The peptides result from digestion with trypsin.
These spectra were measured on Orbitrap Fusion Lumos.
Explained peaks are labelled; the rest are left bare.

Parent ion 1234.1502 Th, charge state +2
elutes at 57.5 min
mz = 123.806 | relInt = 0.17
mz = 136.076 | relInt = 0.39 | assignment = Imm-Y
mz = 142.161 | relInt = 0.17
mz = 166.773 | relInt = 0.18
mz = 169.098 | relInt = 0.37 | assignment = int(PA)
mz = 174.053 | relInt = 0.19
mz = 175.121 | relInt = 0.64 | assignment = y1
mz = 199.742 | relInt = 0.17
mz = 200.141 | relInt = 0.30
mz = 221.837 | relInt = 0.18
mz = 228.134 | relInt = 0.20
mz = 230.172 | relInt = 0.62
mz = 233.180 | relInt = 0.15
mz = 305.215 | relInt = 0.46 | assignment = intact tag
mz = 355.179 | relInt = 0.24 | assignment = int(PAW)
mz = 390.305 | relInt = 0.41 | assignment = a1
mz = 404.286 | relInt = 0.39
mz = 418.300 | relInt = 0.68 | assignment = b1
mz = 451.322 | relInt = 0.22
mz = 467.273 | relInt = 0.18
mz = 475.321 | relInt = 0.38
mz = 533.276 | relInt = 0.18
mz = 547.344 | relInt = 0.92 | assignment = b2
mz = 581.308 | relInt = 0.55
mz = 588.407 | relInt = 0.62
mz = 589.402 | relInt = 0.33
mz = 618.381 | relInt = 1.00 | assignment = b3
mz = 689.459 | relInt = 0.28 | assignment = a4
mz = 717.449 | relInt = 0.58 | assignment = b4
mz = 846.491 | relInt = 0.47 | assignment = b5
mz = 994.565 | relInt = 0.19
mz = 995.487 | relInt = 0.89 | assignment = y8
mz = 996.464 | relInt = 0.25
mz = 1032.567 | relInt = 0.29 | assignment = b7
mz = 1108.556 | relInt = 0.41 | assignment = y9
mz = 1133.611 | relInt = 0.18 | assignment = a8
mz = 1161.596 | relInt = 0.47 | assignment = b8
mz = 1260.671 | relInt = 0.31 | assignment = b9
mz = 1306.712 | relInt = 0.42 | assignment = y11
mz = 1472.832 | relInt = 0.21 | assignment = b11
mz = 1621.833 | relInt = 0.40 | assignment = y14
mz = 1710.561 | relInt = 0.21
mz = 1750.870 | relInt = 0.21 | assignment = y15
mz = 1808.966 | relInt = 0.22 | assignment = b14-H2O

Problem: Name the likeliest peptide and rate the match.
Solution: [TMTpro]-LEAVEGEEVVLPAWYTMAR (99%)

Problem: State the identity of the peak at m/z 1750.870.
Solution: Identity of m/z 1750.870: y15 - the last 15 residues (EGEEVVLPAWYTMAR), charge 1+.